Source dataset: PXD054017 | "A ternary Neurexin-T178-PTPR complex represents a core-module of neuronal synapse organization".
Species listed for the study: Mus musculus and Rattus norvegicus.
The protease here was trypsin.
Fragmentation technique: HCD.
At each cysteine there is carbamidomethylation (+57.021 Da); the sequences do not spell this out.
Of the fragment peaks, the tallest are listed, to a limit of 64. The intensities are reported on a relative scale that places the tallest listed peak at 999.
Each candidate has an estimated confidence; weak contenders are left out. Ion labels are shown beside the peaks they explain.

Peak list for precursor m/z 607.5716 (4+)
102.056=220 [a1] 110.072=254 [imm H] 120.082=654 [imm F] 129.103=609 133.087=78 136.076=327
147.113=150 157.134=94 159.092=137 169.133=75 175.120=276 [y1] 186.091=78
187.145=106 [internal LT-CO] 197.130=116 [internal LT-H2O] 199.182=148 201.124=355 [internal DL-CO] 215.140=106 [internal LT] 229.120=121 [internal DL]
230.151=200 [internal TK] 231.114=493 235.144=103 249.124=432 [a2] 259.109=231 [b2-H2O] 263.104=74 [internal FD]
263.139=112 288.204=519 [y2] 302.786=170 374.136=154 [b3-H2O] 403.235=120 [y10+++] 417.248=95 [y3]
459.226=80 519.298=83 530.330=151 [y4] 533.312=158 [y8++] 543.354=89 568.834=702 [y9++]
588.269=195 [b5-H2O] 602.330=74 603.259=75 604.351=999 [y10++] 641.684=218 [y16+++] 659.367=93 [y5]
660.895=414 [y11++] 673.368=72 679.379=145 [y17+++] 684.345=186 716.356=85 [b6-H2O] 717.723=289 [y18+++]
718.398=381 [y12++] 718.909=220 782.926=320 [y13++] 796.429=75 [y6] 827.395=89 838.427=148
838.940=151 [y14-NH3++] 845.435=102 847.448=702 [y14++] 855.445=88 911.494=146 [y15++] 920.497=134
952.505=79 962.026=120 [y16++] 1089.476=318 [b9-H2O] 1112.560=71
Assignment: EFDLTKEEDLAALRHEIELR
Est. probability: 99%
PTMs: none | Theoretical neutral mass: 2426.2442 Da | Precursor mass error: +5.4 ppm | Backbone bonds with an ion: 17 of 19 | Observed mass: 2426.257 Da | Residues the ladder does not order: E1-F2, L13-R14